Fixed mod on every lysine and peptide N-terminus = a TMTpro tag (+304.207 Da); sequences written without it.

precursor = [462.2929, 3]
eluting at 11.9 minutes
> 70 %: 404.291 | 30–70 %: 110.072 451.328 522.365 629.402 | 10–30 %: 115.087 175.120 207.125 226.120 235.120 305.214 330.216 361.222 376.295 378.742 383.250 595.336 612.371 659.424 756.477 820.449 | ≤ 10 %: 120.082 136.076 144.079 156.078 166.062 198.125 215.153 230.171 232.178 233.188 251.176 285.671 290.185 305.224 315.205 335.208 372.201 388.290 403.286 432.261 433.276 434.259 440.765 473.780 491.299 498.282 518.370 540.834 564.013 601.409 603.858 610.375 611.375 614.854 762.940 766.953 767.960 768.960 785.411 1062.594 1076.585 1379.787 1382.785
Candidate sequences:
* VPQPHAK (0.99)
Modified residues: only the fixed ones | Molecular formula: C51[13C]14H107N13[15N]4O15 | Theoretical neutral mass: 1383.8484 Da | Bonds covered: 5 of 6 | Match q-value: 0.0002 | Source protein: Amine oxidase (Aoc1l3, Q6WIZ7) | Protein's organism: Mus musculus | Observed mass: 1383.857 Da
Peak identities: 110.072 [imm. H], 198.125 [internal PQ-CO], 207.125 [internal PH-CO], 226.120 [internal PQ], 235.120 [internal PH], 330.216 [y3++], 376.295 [a1], 378.742 [y4++], 404.291 [b1], 432.261 [b5++], 434.259 [y5-NH3++], 451.328 [y1], 491.299 [y6++], 522.365 [y2], 601.409 [a3], 612.371 [b3-NH3], 629.402 [b3], 659.424 [y3], 756.477 [y4]

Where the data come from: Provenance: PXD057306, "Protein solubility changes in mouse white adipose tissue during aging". The sample originates from Mus musculus. Recorded for this sample: run type: fraction series; material: white adipose tissue; fraction: basic pH reverse phase fraction 34. Digestion of the proteins employed trypsin. Note that the data were acquired on Q Exactive HF with HCD fragmentation.